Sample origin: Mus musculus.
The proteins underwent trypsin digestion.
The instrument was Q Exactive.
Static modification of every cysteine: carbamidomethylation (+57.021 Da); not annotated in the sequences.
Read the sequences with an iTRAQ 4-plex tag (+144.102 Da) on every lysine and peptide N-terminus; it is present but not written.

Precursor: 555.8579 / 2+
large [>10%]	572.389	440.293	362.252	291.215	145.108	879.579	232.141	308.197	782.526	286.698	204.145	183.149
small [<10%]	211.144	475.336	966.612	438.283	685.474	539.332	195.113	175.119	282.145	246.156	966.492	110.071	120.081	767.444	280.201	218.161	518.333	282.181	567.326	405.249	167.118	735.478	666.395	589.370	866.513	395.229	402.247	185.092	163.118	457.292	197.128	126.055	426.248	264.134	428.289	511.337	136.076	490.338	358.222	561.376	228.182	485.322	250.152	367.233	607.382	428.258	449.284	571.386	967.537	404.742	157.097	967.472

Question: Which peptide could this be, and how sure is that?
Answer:
1. SPPIPLAK 99%

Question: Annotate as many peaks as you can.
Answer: 291.215 = y1, 362.252 = y2, 475.336 = y3, 572.389 = y4, 286.698 = y4++, 685.474 = y5, 782.526 = y6, 879.579 = y7, 440.293 = y7++, 232.141 = b1, 426.248 = b3, 539.332 = b4, 204.145 = a1, 511.337 = a4, 167.118 = internal-PP-CO, 183.149 = internal-PI-CO, 195.113 = internal-PP, 211.144 = internal-PI, 282.181 = internal-PLA, 308.197 = internal-PPI, 405.249 = internal-PPIP, 518.333 = internal-PPIPL, 589.370 = internal-PPIPLA, 145.108 = whole tag

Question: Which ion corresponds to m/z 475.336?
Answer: Peak m/z 475.336 -> y3: the last 3 residues (LAK), charge 1+.

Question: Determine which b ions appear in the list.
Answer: b1, b3 and b4.

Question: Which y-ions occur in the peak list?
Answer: y1, y2, y3, y4, y5, y6 and y7.

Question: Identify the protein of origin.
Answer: Protein disulfide-isomerase A4 (Pdia4, P08003), residues 220 to 227.